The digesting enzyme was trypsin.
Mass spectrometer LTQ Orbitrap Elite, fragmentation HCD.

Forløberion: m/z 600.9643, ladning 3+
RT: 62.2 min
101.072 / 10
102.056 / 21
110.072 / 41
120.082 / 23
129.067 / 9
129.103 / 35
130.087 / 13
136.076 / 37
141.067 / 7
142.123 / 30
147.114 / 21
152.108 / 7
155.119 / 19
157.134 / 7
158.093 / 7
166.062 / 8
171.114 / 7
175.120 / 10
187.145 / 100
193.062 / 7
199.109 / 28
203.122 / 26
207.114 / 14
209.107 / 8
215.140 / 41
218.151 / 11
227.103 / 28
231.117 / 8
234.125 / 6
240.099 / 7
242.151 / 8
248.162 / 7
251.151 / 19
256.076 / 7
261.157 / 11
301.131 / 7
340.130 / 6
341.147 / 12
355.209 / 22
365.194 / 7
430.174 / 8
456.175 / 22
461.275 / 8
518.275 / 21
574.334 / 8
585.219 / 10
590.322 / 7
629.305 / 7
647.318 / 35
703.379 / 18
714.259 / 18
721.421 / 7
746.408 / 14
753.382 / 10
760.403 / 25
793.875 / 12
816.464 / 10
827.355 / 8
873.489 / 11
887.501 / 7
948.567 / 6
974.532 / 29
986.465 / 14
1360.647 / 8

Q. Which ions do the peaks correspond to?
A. 102.056: Imm-E | 110.072: Imm-H | 129.103: y1-H2O | 130.087: y1-NH3 | 136.076: Imm-Y | 147.114: y1 | 187.145: a2 | 215.140: b2 | 218.151: y2 | 341.147: int(PEN) | 355.209: y3 | 430.174: int(EYH) | 456.175: int(PEND) | 518.275: y4 | 585.219: int(PENDE) | 629.305: y5-H2O | 647.318: y5 | 714.259: int(PENDEE) | 760.403: y6 | 793.875: y13++ | 873.489: y7 | 1360.647: y11

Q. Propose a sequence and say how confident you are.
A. ITPENDEELIEYHAK (99%)

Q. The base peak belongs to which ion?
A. The ion observed at m/z 187.145 is a2. It represents the first 2 residues (IT), charge 1+, minus CO.

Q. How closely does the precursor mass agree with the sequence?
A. The error is +7.4 ppm relative to the theoretical m/z of 600.9599.